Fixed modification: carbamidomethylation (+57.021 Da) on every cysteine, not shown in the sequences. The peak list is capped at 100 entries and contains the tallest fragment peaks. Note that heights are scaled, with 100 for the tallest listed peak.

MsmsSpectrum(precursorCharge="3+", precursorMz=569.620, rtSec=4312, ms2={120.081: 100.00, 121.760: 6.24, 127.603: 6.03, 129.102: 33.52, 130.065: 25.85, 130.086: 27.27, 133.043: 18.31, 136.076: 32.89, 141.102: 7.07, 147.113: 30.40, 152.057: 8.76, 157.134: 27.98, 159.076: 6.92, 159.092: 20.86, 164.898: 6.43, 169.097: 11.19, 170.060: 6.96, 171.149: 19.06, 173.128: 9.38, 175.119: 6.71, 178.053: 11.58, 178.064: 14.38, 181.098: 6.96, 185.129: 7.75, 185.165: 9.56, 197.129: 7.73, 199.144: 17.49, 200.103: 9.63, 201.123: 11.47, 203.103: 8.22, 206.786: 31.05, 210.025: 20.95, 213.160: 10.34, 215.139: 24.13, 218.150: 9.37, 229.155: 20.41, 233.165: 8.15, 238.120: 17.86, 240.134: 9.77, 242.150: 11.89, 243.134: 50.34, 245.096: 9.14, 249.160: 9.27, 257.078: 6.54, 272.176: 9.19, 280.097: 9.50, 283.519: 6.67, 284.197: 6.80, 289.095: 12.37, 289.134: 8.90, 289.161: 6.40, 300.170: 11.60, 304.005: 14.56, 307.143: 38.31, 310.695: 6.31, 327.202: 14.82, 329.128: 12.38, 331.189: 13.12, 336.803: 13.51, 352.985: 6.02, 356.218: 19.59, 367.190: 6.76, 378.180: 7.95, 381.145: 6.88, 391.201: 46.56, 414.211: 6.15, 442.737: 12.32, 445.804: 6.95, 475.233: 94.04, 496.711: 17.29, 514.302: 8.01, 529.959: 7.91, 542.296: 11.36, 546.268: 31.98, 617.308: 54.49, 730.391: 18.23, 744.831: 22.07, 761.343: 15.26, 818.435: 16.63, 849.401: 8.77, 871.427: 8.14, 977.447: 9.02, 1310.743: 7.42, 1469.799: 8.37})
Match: LELWFCQLAAPACK
Est. probability: 0.99
Mods: only the fixed ones
Calculated monoisotopic mass: 1705.8320 Da
Backbone bonds with an ion: 11 of 13
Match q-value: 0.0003
Stretches of unproven order: L1-E2, F5-C6
Peak assignments: 147.113 = y1; 307.143 = y2; 378.180 = y3; 475.233 = y4; 238.120 = y4²⁺; 546.268 = y5; 617.308 = y6; 730.391 = y7; 243.134 = b2; 356.218 = b3; 542.296 = b4; 849.401 = b6; 977.447 = b7; 129.102 = y1-H2O; 130.086 = y1-NH3; 289.134 = y2-H2O; 215.139 = a2; 514.302 = a4; 141.102 = int AP-CO; 157.134 = int LA-CO; 169.097 = int AP; 185.129 = int LA; 240.134 = int AAP; 242.150 = int QL; 272.176 = int LW-CO; 289.095 = int CQ; 300.170 = int LW; 329.128 = int PAC; 120.081 = immonium F; 133.043 = immonium C(cam); 159.092 = immonium W

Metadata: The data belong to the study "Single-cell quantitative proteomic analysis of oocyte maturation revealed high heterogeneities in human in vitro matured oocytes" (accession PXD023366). The sample comes from Homo sapiens. The sample: material: oocyte (single cell); time: germinal vesicle stage; treatment: none (immature). Protease: trypsin. Spectra were acquired by HCD fragmentation; the instrument was Q Exactive HF.